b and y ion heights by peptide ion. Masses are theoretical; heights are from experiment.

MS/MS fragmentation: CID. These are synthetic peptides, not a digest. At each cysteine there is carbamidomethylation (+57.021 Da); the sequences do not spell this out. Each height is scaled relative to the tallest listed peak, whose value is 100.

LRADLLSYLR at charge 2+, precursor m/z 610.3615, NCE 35
175.119	5	y(1)
270.192	10	b(2)
285.174	1	b(5)^2+
288.203	3	y(2)
326.195	3	y(5)^2+
341.230	3	b(3)
341.716	3	b(6)^2+
385.232	2	b(7)^2+
440.250	2	y(7)^2+
451.266	6	y(3)
456.257	79	b(4)
466.764	1	b(8)^2+
523.306	1	b(9)^2+
538.298	21	y(4)
553.819	7	y(9)^2+
569.341	9	b(5)
651.382	23	y(5)
682.425	14	b(6)
764.466	100	y(6)
769.457	14	b(7)
879.493	17	y(7)
932.520	33	b(8)
950.531	56	y(8)
1045.604	27	b(9)
1106.632	1	y(9)

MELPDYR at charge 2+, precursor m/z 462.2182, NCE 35
175.119	1	y(1)
261.090	70	b(2)
275.635	2	y(4)^2+
332.177	8	y(5)^2+
338.182	40	y(2)
374.174	51	b(3)
396.698	1	y(6)^2+
453.209	6	y(3)
471.227	1	b(4)
550.262	100	y(4)
586.254	22	b(5)
663.346	83	y(5)
749.317	1	b(6)
792.389	14	y(6)

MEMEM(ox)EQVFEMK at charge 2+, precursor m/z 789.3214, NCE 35
261.090	17	b(2)
278.153	19	y(2)
391.199	2	y(6)^2+
392.131	8	b(3)
407.196	22	y(3)
521.173	7	b(4)
529.238	5	y(8)^2+
554.264	79	y(4)
653.333	34	y(5)
659.280	100	y(10)^2+
668.209	11	b(5)
723.801	11	y(11)^2+
781.391	21	y(6)
797.251	3	b(6)
910.434	28	y(7)
925.310	16	b(7)
1024.378	46	b(8)
1057.469	47	y(8)
1171.447	32	b(9)
1186.512	38	y(9)
1300.489	27	b(10)
1317.552	45	y(10)
1431.530	15	b(11)
1446.595	3	y(11)

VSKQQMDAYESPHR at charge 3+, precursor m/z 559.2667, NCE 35
158.105	1	b(3)^2+
175.119	7	y(1)
187.108	5	b(2)
205.119	5	y(3)^2+
222.134	1	b(4)^2+
248.635	13	y(4)^2+
286.164	4	b(5)^2+
312.178	9	y(2)
313.156	9	y(5)^2+
315.203	6	b(3)
351.684	2	b(6)^2+
394.688	27	y(6)^2+
409.197	68	b(7)^2+
409.231	68	y(3)
430.206	35	y(7)^2+
443.261	7	b(4)
444.716	18	b(8)^2+
487.720	7	y(8)^2+
496.263	98	y(4)
526.247	59	b(9)^2+
553.240	88	y(9)^2+
571.320	10	b(5)
590.769	24	b(10)^2+
617.269	8	y(10)^2+
625.305	100	y(5)
634.285	16	b(11)^2+
681.299	22	y(11)^2+
682.811	4	b(12)^2+
702.360	16	b(6)
745.346	46	y(12)^2+
751.341	33	b(13)^2+
788.369	70	y(6)
788.862	70	y(13)^2+
817.387	21	b(7)
859.406	19	y(7)
888.424	25	b(8)
974.433	10	y(8)
1051.488	7	b(9)
1105.473	1	y(9)
1180.530	4	b(10)
1233.532	1	y(10)
1267.562	3	b(11)
1364.615	1	b(12)

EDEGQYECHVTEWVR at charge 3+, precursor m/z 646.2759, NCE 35
245.077	1	b(2)
274.187	1	y(2)
295.158	1	y(4)^2+
374.119	1	b(3)
395.216	3	y(6)^2+
431.141	1	b(4)
460.267	4	y(3)
463.746	4	y(7)^2+
543.761	34	y(8)^2+
559.199	1	b(5)
574.701	1	b(9)^2+
589.309	4	y(4)
608.282	31	y(9)^2+
689.814	100	y(10)^2+
690.357	100	y(5)
722.263	1	b(6)
739.280	1	b(12)^2+
753.843	9	y(11)^2+
782.354	42	y(12)^2+
789.425	2	y(6)
832.320	1	b(13)^2+
846.875	3	y(13)^2+
851.305	1	b(7)
881.854	1	b(14)^2+
904.389	1	y(14)^2+
926.484	1	y(7)
1011.336	1	b(8)
1086.515	1	y(8)
1148.395	1	b(9)
1215.557	1	y(9)
1247.463	1	b(10)
1563.701	1	y(12)